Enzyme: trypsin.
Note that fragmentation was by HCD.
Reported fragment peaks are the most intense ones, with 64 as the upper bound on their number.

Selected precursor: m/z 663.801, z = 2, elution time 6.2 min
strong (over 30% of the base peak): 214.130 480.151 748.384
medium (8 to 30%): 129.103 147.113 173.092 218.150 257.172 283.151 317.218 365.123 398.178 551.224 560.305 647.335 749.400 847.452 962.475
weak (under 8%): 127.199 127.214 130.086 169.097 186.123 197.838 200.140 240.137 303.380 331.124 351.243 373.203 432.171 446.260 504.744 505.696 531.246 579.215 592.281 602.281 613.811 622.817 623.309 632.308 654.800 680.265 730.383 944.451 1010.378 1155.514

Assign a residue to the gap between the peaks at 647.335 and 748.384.
The match is threonine (T): gap 101.049, residue mass 101.048.

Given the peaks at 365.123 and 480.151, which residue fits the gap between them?
The observed gap, 115.028, agrees with the residue mass of aspartate (D), 115.027.

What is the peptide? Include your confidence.
RGC[Trioxidation]DVTSNEVAK - good

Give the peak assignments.
ion	m/z
y1-H2O	129.103
y1-NH3	130.086
y1	147.113
y2-H2O	200.140
b2	214.130
y2	218.150
y3	317.218
SNE internal	331.124
b3	365.123
b8-H2O++	432.171
y4	446.260
b4	480.151
b9++	505.696
a5	551.224
y5	560.305
b5	579.215
y6	647.335
prec-H2O++	654.800
b6	680.265
y7	748.384
y8	847.452
y9	962.475
b9	1010.378

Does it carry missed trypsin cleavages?
1 skipped, after R1.